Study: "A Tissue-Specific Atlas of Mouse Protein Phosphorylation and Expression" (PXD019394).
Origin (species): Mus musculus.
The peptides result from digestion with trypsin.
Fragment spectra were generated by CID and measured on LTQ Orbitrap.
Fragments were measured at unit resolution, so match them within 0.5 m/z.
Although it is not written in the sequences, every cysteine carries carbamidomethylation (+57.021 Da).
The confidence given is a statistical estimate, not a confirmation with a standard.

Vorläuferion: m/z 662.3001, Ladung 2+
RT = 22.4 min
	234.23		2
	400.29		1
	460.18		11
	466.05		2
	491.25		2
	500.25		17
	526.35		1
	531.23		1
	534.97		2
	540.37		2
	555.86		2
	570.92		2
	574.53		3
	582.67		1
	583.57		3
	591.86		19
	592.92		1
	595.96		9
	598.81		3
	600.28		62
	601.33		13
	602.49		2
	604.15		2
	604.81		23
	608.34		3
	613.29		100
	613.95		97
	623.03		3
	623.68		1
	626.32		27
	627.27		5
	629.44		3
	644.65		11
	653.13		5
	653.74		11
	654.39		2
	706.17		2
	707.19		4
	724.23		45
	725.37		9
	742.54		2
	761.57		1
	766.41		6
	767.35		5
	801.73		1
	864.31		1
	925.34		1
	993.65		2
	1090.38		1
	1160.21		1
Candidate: ISQRDPS[+79.9663]PESK - 99%
Mods: phosphorylation on S7
Cleavages seen: 2 of 10
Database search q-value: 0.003
Taxon: Mus musculus
Observed mass: 1322.586 Da
Peak identities:
y4 460.18
y6 724.23
b5 600.28
y6-98 626.32
y6-18 706.17
y6-17 707.19
b7-98 766.41
b10-98^2+ 540.37
precursor-98^2+ 613.29
precursor-18^2+ 653.13
b5 isotope 601.33
y6 isotope 725.37